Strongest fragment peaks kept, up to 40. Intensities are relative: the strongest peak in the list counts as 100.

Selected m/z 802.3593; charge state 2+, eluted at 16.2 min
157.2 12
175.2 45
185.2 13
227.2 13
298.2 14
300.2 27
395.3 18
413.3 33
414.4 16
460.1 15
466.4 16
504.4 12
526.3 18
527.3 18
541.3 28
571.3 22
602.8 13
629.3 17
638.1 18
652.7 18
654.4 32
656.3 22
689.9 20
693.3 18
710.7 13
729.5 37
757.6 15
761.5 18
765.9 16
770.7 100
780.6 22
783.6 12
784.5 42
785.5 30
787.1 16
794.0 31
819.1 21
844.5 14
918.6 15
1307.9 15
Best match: ALDYC(cam)HSQGIM(ox)HR
Certainty: high
Next best: -
Modified residues: carbamidomethylation on C5 and oxidation on M11
Elemental formula: C66H102N22O21S2
Theoretical neutral mass: 1602.7031 Da
Explained intensity: 22%
Bonds covered: 7 of 12
From protein: non-specific serine/threonine protein kinase (TGME49_263070, S8GMD6)
Residues: 337-349
Organism: Toxoplasma gondii
Precursor neutral mass: 1602.704 Da
Residues the ladder does not order: A1-L2, C5-H6, G9-H12
Fragment ions:
157.2 12 a2+ or y1-H2O+
175.2 45 y1+
185.2 13 b2+
227.2 13 none
298.2 14 none
300.2 27 b3+
395.3 18 none
413.3 33 none
414.4 16 none
460.1 15 none
466.4 16 none
504.4 12 none
526.3 18 none
527.3 18 none
541.3 28 none
571.3 22 y9++
602.8 13 none
629.3 17 y5+
638.1 18 none
652.7 18 y10++
654.4 32 none
656.3 22 none
689.9 20 none
693.3 18 none
710.7 13 y11++
729.5 37 none
757.6 15 y6+
761.5 18 none
765.9 16 none
770.7 100 none
780.6 22 none
783.6 12 none
784.5 42 none
785.5 30 none
787.1 16 none
794.0 31 none
819.1 21 none
844.5 14 y7+
918.6 15 none
1307.9 15 none

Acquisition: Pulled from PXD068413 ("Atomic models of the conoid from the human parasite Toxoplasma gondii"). The specimen is from Toxoplasma gondii. The proteins underwent trypsin digestion. The instrument used was Orbitrap Eclipse. Expect fragment mass errors of up to 0.5 m/z.